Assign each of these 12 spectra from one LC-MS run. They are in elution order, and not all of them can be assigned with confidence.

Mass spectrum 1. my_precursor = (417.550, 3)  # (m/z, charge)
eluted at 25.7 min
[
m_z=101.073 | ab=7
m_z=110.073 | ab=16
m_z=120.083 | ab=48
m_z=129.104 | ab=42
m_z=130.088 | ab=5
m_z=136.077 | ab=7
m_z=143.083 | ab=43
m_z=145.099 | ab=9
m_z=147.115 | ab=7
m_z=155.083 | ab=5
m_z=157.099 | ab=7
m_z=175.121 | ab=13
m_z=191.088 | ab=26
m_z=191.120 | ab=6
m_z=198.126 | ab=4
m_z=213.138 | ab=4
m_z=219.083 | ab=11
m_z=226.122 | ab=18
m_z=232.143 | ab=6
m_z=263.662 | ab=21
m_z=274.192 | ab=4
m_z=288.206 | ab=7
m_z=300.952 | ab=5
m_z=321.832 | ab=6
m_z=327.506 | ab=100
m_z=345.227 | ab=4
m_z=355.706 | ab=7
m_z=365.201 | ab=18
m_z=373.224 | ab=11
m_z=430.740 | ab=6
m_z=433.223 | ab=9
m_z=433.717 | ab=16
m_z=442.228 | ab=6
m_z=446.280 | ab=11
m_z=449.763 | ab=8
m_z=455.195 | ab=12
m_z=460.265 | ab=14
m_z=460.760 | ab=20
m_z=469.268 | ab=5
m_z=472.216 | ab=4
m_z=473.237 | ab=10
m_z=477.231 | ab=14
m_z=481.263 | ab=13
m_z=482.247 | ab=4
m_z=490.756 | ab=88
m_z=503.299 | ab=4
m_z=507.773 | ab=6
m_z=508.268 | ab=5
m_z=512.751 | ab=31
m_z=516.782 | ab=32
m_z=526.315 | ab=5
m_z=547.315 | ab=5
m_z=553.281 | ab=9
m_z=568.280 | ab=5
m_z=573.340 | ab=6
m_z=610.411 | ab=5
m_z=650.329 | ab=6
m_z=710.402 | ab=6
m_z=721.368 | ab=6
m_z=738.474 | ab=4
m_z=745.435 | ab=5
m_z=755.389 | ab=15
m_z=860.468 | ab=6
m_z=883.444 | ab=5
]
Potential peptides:
1. SMATDNK(cam)TLGR (likely, 70%)
Annotation: 516.782 -> y9^2 | 191.088 -> a2 | 175.121 -> y1 | 481.263 -> y8^2 | 373.224 -> y6^2 | 219.083 -> b2 | 446.280 -> y4 | 430.740 -> y7^2 | 860.468 -> y7 | 507.773 -> y9-18^2 | 232.143 -> y2 | 745.435 -> y6 | 508.268 -> y9-17^2 | 345.227 -> y3

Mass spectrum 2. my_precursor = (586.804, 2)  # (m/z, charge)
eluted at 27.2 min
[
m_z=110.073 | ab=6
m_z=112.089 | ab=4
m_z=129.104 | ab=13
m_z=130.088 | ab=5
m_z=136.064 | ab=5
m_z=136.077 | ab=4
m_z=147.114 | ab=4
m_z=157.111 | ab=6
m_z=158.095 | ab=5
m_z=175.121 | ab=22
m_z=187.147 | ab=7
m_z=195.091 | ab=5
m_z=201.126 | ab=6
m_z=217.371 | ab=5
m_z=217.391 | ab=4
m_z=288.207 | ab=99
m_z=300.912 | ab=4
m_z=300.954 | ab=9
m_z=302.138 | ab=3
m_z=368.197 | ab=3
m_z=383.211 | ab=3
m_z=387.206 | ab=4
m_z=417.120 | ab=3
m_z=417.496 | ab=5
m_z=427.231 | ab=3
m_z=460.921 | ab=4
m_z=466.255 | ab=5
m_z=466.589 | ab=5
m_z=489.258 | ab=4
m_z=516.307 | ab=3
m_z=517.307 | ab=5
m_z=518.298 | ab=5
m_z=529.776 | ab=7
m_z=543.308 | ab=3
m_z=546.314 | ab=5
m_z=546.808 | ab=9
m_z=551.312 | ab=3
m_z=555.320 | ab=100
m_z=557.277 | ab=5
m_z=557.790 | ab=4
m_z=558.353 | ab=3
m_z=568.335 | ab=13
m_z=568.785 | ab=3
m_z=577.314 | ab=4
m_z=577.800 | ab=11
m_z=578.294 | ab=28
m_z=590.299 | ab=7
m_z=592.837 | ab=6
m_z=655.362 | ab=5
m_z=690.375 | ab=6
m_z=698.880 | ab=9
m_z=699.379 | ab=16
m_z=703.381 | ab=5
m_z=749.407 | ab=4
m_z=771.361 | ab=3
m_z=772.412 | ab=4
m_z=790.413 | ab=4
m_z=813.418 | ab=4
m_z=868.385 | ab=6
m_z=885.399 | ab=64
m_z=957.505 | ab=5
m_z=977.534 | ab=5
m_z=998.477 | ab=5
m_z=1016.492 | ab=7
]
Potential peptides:
1. RPEMQQN(deam)LR (very likely, 90%)
Annotation: 288.207 -> y2 | 885.399 -> b7 | 578.294 -> p-17^2 | 175.121 -> y1 | 577.800 -> p-18^2 | 1016.492 -> y8 | 157.111 -> y1-18 | 868.385 -> b7-17 | 998.477 -> b8 | 158.095 -> y1-17 | 112.089 -> imm R-17 | 383.211 -> b3

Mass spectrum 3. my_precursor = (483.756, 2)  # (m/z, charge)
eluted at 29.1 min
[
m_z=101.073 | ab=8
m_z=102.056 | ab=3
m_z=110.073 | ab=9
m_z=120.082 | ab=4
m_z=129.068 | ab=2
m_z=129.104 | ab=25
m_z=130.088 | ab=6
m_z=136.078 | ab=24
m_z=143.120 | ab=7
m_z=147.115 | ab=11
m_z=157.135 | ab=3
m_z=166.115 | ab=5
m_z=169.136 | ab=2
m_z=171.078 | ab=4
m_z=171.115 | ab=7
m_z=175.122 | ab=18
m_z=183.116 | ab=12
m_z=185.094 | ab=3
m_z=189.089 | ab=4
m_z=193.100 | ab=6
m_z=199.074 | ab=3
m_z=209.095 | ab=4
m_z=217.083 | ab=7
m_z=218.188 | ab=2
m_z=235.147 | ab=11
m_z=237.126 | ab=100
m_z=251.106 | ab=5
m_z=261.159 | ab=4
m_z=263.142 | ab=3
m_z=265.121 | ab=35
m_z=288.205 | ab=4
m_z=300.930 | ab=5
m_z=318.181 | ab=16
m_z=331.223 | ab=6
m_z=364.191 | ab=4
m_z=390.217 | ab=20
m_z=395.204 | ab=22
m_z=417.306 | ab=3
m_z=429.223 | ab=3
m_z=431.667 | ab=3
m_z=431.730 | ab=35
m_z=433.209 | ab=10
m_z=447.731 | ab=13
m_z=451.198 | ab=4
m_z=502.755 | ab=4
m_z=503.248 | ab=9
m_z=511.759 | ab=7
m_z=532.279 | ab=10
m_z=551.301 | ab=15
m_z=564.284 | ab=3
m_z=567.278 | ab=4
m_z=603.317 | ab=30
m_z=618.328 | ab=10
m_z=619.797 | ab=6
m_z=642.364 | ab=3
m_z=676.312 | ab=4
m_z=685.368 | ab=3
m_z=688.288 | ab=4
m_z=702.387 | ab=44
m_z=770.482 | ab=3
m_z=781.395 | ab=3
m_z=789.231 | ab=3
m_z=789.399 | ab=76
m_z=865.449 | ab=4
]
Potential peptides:
1. TYVAVDGNK (near certain, 99%)
Annotation: 237.126 -> a2 | 702.387 -> y7 | 265.121 -> b2 | 603.317 -> y6 | 129.104 -> y1-18 | 136.078 -> imm Y | 318.181 -> y3 | 235.147 -> int YV-28 | 147.115 -> y1 | 532.279 -> y5 | 433.209 -> y4 | 143.120 -> int VA-28 | 171.115 -> int VA | 130.088 -> y1-17 | 364.191 -> b3 | 865.449 -> y8 | 261.159 -> y2 | 263.142 -> int YV

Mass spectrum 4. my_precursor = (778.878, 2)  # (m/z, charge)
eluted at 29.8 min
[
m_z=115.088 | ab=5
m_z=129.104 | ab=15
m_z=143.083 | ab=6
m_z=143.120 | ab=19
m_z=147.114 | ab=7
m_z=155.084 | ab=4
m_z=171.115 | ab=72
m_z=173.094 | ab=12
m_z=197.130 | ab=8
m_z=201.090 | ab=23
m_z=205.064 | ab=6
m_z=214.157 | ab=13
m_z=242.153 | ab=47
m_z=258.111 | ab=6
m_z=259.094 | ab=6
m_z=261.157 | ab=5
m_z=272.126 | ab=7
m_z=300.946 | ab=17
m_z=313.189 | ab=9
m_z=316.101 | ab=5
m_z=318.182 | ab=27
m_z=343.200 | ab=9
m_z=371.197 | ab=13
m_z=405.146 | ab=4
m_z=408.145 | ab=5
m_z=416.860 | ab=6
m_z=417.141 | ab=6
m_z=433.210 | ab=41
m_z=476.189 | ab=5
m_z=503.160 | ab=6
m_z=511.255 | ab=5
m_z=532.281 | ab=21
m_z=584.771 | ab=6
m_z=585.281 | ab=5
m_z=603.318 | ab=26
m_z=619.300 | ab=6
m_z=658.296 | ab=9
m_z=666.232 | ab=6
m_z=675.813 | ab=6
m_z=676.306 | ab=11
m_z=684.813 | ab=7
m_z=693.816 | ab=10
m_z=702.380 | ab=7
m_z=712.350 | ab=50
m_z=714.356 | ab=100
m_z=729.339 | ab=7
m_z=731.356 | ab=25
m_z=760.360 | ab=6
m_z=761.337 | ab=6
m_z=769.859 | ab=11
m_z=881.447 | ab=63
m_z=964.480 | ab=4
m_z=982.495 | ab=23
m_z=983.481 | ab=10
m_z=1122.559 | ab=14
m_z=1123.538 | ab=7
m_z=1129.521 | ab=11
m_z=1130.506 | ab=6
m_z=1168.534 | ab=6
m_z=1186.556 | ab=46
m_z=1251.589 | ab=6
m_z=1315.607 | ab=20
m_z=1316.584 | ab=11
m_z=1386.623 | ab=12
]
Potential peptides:
1. VAAEGM(diox)TYVAVDGNK (very likely, 85%)
Annotation: 171.115 -> b2 | 242.153 -> b3 | 1186.556 -> y11 | 433.210 -> y4 | 318.182 -> y3 | 603.318 -> y6 | 201.090 -> int AE | 532.281 -> y5 | 1315.607 -> y12 | 143.120 -> a2 | 129.104 -> y1-18 | 214.157 -> a3 | 371.197 -> b4 | 173.094 -> int AE-28 | 1386.623 -> y13 | 769.859 -> p-18^2 | 1129.521 -> y10 | 693.816 -> y13^2 | 658.296 -> y12^2 | 343.200 -> a4 | 147.114 -> y1 | 729.339 -> y14^2 | 272.126 -> int AAE | 702.380 -> y7 | 684.813 -> y13-18^2 | 1168.534 -> y11-18 | 143.083 -> int AA | 584.771 -> y11-18^2 | 258.111 -> int AEG | 261.157 -> y2 | 115.088 -> int AA-28

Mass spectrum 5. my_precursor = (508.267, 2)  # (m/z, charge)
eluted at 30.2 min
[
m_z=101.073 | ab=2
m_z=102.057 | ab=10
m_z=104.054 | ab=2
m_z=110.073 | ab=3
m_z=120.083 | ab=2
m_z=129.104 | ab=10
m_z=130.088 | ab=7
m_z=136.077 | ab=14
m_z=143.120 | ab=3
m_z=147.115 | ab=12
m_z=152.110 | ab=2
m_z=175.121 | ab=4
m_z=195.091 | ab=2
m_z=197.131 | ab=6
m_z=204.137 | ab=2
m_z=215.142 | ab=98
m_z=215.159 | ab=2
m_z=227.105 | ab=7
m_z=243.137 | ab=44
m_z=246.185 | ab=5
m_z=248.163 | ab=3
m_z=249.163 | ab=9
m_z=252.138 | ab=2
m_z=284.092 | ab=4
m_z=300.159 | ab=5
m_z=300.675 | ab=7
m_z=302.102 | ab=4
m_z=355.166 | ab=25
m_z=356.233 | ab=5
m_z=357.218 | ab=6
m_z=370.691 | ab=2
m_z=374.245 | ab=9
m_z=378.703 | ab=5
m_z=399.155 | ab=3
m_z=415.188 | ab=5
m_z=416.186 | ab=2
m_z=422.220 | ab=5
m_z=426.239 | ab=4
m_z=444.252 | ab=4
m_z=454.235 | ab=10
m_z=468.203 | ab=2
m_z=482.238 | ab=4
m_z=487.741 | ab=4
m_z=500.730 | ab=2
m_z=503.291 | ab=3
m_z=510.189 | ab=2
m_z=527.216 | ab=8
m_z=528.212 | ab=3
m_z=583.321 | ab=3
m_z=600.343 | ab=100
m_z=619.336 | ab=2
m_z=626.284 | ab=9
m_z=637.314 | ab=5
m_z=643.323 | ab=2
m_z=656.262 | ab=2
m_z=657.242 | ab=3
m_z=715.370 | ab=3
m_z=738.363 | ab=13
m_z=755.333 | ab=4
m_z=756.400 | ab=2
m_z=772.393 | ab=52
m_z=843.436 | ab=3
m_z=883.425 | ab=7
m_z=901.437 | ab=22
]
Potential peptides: no peptide assigned

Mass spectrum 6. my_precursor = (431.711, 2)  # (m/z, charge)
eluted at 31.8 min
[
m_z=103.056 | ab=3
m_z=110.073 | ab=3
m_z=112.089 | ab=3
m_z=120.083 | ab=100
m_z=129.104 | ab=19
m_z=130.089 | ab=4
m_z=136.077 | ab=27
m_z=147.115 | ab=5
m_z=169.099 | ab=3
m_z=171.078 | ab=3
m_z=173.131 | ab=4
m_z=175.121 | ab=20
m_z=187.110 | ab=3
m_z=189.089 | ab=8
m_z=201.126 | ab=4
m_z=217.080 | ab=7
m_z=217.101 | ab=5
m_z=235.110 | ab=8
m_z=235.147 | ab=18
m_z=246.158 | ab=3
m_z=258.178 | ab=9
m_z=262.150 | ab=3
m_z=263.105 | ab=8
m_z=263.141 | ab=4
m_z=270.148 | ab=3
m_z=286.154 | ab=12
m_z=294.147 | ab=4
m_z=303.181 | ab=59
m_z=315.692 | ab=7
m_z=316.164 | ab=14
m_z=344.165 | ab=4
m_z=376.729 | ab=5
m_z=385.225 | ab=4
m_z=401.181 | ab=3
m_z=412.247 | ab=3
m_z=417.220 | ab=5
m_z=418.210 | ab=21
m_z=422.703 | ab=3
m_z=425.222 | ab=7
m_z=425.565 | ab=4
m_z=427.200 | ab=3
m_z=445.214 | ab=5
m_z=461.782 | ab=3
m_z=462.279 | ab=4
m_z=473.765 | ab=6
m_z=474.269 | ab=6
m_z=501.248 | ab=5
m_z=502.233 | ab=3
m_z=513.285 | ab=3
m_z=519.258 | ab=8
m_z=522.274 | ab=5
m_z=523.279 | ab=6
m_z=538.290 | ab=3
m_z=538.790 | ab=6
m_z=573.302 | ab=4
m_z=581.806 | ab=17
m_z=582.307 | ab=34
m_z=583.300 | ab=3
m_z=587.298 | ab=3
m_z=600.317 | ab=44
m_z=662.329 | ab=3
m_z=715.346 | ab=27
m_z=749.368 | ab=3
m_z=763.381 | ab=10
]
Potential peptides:
1. FDVT(-h2o)DQR (long shot, 35%)
Annotation: 120.083 -> imm F | 303.181 -> y2 | 600.317 -> y5 | 582.307 -> y5-18 | 715.346 -> y6 | 418.210 -> y3 | 175.121 -> y1 | 286.154 -> y2-17 | 235.110 -> a2 | 263.105 -> b2 | 417.220 -> a4 | 445.214 -> b4 | 501.248 -> y4 | 344.165 -> b3-18 | 112.089 -> imm R-17 | 427.200 -> b4-18 | 422.703 -> p-18^2 | 401.181 -> y3-17

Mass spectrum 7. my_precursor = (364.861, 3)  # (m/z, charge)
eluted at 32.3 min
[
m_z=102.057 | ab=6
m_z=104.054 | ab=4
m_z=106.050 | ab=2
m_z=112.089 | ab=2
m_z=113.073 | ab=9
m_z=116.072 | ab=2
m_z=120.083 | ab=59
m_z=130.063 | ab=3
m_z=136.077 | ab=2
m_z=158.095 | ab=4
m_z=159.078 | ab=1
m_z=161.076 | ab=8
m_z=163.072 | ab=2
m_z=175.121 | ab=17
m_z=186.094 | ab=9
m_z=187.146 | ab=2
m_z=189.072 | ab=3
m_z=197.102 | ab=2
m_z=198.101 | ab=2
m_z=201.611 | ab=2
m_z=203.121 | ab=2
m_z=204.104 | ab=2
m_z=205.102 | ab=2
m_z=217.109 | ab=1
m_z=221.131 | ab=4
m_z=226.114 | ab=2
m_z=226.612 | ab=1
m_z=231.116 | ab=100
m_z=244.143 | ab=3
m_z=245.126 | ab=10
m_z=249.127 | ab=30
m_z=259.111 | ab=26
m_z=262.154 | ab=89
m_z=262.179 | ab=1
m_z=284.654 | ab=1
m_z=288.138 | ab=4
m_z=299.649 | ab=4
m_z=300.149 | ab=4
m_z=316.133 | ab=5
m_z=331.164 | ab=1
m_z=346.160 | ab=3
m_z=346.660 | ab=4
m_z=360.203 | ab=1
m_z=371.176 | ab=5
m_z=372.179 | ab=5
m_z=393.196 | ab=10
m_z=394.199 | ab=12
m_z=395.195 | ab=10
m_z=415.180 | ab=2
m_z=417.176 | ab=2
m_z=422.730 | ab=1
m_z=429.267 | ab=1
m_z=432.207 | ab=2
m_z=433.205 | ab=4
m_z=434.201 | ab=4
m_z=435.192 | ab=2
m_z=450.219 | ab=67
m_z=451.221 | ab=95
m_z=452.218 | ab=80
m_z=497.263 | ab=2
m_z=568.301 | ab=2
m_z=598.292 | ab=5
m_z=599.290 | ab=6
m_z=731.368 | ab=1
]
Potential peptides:
1. TFLYAHANR (near certain, 98%)
Annotation: 231.116 -> b2-18 | 451.221 -> b8-17^2 | 120.083 -> imm F | 249.127 -> b2 | 175.121 -> y1 | 158.095 -> y1-17 | 221.131 -> a2 | 568.301 -> y5 | 136.077 -> imm Y | 112.089 -> imm R-17 | 497.263 -> y4 | 731.368 -> y6 | 360.203 -> y3 | 422.730 -> y7^2 | 284.654 -> y5^2

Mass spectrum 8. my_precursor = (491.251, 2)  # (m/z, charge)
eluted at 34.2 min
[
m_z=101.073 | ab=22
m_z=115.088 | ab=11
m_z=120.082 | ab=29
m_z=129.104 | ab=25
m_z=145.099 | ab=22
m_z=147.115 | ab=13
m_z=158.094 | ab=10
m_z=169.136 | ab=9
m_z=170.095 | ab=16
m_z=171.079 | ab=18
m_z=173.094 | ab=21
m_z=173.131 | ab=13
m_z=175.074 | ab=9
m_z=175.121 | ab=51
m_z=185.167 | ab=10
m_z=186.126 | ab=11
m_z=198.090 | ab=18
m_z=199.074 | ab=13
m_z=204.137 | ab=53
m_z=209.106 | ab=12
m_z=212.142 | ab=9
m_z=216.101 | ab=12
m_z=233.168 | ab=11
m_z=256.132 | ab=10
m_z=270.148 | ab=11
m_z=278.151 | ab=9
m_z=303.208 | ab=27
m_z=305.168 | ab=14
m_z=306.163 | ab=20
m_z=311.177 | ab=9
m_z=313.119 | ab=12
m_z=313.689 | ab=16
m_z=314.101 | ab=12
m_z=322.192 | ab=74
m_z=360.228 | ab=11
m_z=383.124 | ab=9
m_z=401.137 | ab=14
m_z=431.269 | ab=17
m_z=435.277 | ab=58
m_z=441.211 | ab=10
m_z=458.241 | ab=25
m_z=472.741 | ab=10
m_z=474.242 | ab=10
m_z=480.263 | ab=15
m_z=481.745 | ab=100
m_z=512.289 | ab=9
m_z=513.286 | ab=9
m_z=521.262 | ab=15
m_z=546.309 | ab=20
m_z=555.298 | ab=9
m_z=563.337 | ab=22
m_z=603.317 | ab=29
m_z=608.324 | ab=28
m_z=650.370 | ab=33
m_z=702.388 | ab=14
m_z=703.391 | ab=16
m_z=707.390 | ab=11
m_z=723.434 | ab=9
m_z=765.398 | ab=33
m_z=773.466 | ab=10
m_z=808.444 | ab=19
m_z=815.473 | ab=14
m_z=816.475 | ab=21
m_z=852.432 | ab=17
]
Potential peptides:
1. QSDSQIFR isolated at M+1 (near certain, 99%)
Annotation: 481.745 -> p-18^2 | 322.192 -> y2 | 435.277 -> y3 | 175.121 -> y1 | 650.370 -> y5 | 765.398 -> y6 | 120.082 -> imm F | 563.337 -> y4 | 101.073 -> a1 | 546.309 -> y4-17 | 198.090 -> b2-18 | 852.432 -> y7 | 305.168 -> y2-17 | 401.137 -> b4-17 | 199.074 -> b2-17 | 313.119 -> b3-18 | 216.101 -> b2 | 314.101 -> b3-17 | 158.094 -> y1-17

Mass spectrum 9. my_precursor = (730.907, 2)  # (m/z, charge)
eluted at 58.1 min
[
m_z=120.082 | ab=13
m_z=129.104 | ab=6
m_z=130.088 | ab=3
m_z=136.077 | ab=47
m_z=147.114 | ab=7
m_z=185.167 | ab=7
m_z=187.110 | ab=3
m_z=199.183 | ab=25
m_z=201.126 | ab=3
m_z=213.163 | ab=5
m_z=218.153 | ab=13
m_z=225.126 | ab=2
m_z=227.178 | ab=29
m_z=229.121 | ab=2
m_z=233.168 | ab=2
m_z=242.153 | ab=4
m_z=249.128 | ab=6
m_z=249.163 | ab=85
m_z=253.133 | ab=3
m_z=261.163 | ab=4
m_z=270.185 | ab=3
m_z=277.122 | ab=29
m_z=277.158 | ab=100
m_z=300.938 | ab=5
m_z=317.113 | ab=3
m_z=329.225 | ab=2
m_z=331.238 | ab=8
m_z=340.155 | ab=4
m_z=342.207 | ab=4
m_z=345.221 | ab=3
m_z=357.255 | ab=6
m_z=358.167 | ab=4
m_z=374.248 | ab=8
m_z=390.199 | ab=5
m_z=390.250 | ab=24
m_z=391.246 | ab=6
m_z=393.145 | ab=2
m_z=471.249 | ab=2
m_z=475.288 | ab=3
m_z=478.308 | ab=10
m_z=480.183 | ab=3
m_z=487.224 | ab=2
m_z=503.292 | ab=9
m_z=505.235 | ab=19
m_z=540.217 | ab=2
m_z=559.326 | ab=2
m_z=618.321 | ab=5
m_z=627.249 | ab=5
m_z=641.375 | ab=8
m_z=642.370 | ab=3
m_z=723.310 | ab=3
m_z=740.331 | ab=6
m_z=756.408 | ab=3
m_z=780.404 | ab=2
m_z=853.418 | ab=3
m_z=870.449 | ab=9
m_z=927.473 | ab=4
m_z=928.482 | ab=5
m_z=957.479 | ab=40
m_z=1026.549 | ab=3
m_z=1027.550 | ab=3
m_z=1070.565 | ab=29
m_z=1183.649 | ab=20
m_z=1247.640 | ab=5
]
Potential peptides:
1. LYLLSNDYFIAK isolated at M+1 (near certain, 99%)
Annotation: 277.158 -> b2 | 249.163 -> a2 | 136.077 -> imm Y | 957.479 -> y8 | 1070.565 -> y9 | 227.178 -> int LL | 199.183 -> int LL-28 | 1183.649 -> y10 | 120.082 -> imm F | 218.153 -> y2 | 478.308 -> y4 | 870.449 -> y7 | 331.238 -> y3 | 641.375 -> y5 | 147.114 -> y1 | 129.104 -> y1-18 | 261.163 -> int FI | 201.126 -> y2-17 | 756.408 -> y6 | 853.418 -> y7-17 | 130.088 -> y1-17 | 317.113 -> int SND | 393.145 -> int NDY | 233.168 -> int FI-28 | 540.217 -> int NDYF

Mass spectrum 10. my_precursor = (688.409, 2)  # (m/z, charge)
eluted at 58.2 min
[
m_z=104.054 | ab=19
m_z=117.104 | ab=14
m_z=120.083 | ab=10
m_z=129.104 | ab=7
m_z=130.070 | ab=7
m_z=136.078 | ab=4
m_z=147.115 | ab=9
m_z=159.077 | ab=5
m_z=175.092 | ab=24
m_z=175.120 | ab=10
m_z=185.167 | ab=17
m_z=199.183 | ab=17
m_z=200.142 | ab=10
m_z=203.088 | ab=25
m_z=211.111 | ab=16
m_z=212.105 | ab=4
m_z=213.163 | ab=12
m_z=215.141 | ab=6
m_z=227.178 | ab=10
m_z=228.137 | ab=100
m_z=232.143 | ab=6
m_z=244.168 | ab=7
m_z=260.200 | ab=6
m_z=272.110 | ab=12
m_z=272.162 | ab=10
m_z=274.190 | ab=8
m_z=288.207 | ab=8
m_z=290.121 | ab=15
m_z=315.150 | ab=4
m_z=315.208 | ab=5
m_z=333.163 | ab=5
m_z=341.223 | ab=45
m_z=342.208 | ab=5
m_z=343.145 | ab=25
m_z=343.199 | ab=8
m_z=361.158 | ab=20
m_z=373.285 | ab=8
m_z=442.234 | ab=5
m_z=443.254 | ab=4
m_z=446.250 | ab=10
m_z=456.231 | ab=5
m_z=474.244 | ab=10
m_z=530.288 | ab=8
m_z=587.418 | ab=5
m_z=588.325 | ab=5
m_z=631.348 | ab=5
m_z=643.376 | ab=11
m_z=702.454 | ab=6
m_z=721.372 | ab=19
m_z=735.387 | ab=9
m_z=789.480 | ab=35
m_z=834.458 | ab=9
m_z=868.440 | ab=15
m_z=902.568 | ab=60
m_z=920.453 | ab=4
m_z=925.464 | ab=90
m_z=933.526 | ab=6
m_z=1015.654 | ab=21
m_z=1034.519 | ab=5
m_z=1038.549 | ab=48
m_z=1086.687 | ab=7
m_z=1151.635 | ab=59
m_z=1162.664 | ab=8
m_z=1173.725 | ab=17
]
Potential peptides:
1. MASAIISDTLLLK (near certain, 99%)
Annotation: 902.568 -> y8 | 789.480 -> y7 | 343.145 -> b4-18 | 203.088 -> b2 | 175.092 -> a2 | 1015.654 -> y9 | 361.158 -> b4 | 104.054 -> imm M | 1173.725 -> y11 | 290.121 -> b3 | 272.110 -> b3-18 | 446.250 -> a5 | 272.162 -> int SAI | 474.244 -> b5 | 147.115 -> y1 | 343.199 -> int ASAI | 373.285 -> y3 | 129.104 -> y1-18 | 1086.687 -> y10 | 260.200 -> y2 | 702.454 -> y6 | 587.418 -> y5 | 456.231 -> b5-18 | 333.163 -> a4 | 443.254 -> int DTLL

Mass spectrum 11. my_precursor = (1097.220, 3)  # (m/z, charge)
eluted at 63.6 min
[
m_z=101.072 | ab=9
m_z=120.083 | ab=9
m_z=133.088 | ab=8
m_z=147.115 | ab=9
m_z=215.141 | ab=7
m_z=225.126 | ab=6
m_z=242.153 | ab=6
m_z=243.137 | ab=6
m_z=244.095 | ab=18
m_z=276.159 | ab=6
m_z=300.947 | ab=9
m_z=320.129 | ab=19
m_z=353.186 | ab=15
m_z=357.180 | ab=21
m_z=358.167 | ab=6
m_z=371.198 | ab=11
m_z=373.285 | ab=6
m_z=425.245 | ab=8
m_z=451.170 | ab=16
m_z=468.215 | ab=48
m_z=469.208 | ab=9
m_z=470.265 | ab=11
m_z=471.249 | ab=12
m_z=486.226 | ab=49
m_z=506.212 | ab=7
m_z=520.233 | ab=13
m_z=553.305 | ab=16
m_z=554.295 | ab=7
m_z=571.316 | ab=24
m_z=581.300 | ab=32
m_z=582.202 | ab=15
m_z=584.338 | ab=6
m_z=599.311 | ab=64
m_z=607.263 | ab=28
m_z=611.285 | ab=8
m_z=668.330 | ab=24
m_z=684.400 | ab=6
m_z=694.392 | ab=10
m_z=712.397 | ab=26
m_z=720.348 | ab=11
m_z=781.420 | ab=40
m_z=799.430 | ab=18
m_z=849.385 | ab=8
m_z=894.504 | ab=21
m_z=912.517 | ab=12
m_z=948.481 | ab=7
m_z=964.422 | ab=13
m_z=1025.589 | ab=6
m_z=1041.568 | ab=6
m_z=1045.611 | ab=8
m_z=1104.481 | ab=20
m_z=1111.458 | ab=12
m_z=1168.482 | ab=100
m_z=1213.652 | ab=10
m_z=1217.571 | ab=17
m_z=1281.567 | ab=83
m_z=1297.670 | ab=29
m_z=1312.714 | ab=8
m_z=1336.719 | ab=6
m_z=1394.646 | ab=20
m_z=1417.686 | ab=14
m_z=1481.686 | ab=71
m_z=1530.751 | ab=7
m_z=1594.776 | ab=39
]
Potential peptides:
1. N(deam)GFMMLPDGNNIMSPVSGIVTASDEHTVIIK isolated at M+1 (likely, 75%)
Annotation: 1297.670 -> y25^2 | 320.129 -> b3 | 451.170 -> b4 | 582.202 -> b5 | 1213.652 -> y11 | 147.115 -> y1 | 120.083 -> imm F | 1312.714 -> y12 | 373.285 -> y3 | 1041.568 -> y9

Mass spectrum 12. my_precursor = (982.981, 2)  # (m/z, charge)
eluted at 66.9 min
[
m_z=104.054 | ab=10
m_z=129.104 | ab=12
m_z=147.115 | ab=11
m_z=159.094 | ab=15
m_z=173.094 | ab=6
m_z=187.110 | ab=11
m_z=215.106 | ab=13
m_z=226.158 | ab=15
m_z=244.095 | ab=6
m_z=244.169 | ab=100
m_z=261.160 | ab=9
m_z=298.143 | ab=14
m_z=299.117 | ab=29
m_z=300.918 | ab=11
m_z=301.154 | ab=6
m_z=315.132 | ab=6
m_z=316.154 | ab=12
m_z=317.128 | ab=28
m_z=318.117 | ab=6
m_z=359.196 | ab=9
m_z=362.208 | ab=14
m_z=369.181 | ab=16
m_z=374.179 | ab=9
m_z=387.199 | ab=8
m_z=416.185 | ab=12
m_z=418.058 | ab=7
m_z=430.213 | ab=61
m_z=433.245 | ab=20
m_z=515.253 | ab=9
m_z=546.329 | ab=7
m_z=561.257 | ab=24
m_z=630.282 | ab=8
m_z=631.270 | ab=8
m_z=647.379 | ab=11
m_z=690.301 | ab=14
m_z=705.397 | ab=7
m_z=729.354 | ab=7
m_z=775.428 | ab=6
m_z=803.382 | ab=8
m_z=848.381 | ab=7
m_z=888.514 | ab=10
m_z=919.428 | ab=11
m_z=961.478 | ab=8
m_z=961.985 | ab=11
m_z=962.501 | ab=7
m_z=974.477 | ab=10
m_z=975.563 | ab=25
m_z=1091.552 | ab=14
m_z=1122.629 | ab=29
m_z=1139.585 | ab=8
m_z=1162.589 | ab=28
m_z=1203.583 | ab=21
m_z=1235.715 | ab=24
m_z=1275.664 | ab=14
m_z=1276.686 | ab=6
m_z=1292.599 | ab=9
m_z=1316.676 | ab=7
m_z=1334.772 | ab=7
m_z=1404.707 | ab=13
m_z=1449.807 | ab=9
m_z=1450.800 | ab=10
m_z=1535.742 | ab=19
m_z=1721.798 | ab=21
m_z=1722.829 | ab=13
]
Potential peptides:
1. (carb)-SWLMELAEEQFAKDPK (very likely, 90%)
Annotation: 244.169 -> y2 | 430.213 -> b3 | 299.117 -> b2-18 | 317.128 -> b2 | 1162.589 -> y10 | 561.257 -> b4 | 1721.798 -> b14 | 1535.742 -> y13 | 226.158 -> y2-18 | 159.094 -> imm W | 690.301 -> b5 | 1275.664 -> y11 | 1091.552 -> y9 | 1404.707 -> y12 | 129.104 -> y1-18 | 147.115 -> y1 | 104.054 -> imm M | 974.477 -> p-17^2 | 359.196 -> y3 | 374.179 -> int LME | 803.382 -> b6 | 962.501 -> y8 | 705.397 -> y6

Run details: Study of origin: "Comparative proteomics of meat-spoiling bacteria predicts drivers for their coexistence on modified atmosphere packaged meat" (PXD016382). Sample details: material: bacterial cells; medium: meat simulation medium; time: exponential growth phase. Protease: trypsin. Instrument = Q Exactive HF-X; fragmentation = HCD.